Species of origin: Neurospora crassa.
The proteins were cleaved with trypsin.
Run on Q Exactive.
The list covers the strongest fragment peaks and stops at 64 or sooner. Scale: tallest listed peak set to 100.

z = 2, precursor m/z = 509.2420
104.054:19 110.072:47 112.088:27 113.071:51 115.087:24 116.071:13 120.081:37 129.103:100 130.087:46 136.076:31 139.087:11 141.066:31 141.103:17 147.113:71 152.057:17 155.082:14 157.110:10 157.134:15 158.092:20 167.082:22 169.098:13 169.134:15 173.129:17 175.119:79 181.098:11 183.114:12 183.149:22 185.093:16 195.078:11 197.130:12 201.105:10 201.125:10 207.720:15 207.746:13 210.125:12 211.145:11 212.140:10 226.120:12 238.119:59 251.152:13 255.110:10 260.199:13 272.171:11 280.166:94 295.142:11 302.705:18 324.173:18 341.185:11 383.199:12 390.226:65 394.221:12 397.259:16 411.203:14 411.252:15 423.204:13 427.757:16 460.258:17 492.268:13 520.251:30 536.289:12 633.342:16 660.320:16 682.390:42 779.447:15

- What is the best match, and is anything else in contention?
  S(ph)APGLDHIK
Confidence in the match: 99%
Close rivals: none close

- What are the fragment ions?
  147.113 -> y1; 260.199 -> y2; 397.259 -> y3; 682.390 -> y6; 779.447 -> y7; 390.226 -> y7++; 129.103 -> y1-H2O; 130.087 -> y1-NH3; 141.066 -> b2-H3PO4; 238.119 -> b3-H3PO4; 295.142 -> b4-H3PO4; 660.320 -> b7-H3PO4; 460.258 -> prec-H3PO4++; 226.120 -> internal-APG; 423.204 -> internal-GLDH; 520.251 -> internal-PGLDH; 633.342 -> internal-PGLDHI; 110.072 -> immonium H

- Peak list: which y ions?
  y1, y2, y3, y6 and y7.

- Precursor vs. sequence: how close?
  By calculation the m/z is 509.2419, which means an error of +0.2 ppm.

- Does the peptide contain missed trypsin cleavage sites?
  No.

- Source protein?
  Zn(2)-C6 fungal-type domain-containing protein (NCU07675, Q7S9M6), residues 75 to 83.